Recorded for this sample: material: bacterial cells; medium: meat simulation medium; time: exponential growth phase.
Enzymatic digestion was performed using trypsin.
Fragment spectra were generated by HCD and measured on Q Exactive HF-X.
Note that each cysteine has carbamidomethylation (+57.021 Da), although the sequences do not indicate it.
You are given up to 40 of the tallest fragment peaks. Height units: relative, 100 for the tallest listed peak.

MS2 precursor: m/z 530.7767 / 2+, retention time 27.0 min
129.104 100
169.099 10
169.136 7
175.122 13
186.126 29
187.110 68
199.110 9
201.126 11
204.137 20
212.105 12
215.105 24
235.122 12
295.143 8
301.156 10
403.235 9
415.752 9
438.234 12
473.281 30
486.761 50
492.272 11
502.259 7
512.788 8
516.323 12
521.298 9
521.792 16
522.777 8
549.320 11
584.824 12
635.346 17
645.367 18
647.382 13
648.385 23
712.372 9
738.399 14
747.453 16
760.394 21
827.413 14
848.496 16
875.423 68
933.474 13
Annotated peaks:
y_1 +R: 175.122
y_3 +VE: 403.235
y_4 +L: 516.323
y_5 +E: 645.367
y_6 +D: 760.394
y_7 +D: 875.423
y_8^2 +K: 502.259
b_2 +GK: 186.126
b_3 +D: 301.156
b_2-NH3: 169.099
Sequence: GKDDELVER
Confidence in the match: 99%
Modified residues: none | Calculated mass: 1059.5197 Da | Mass error: +18.1 ppm | Explained intensity: 25% | Backbone bonds with an ion: 7 of 8 | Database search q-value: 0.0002 | From protein: Deoxyribose-phosphate aldolase (deoC, A0AAW9JNJ1) | Location: 101-109 | Species: Carnobacterium maltaromaticum